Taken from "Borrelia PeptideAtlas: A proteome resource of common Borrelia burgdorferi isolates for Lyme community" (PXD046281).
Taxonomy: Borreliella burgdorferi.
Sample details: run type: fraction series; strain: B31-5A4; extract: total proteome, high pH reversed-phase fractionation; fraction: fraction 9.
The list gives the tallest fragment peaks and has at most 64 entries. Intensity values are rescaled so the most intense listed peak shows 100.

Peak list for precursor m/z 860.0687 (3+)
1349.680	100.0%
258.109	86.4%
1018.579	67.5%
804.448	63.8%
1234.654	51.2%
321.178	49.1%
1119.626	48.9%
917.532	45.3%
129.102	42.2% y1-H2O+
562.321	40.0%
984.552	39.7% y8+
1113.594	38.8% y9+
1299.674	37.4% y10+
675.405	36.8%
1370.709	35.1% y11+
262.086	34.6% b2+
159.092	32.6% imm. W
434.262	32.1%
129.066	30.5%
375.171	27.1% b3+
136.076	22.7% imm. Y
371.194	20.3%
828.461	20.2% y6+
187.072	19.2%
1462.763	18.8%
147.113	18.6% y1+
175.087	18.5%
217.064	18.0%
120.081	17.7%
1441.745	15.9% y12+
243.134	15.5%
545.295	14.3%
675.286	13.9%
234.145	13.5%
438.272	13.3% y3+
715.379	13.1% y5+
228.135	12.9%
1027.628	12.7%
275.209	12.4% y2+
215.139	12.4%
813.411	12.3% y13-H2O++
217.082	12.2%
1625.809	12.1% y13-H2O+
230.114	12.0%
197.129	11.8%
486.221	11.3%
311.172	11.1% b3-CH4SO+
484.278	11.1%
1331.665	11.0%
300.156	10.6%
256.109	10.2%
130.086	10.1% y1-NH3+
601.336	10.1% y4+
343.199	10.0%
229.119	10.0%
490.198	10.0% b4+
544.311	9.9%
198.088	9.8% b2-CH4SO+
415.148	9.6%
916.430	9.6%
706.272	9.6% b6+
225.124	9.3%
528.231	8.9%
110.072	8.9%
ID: M(ox)NIDTDTQW(ox)AAWEGVLNYYKK (99%)
Precursor error: -0.1 ppm
Matched intensity: 32%
Stretches of unproven order: M1-N2, T5-D6, T7-W9, G14-V15